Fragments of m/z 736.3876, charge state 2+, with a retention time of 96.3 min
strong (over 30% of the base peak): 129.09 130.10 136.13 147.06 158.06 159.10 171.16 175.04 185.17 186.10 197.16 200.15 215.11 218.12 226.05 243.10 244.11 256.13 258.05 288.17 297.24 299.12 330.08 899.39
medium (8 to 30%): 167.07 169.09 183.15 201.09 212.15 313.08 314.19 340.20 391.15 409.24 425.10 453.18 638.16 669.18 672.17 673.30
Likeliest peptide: AALAN[Deamidated]MVQAAQNLR
ID confidence: 0.40
Alternative assignments: AALANMVQAAQN[Deamidated]LR (0.05); other (0.55)
Peak assignments, taking the likeliest candidate: y1 (175.04); y2 (288.17); y8 (899.39); b3 (256.13); b5-NH3 (425.10); b7 or y6 (672.17)

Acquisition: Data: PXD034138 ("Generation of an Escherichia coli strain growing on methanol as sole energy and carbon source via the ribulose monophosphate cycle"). The origin of the sample is Escherichia coli. Sample details: material: cells. Digestion: trypsin. Analysis was carried out on Orbitrap Fusion Lumos. The fragment scans are low resolution (about ±0.5 m/z).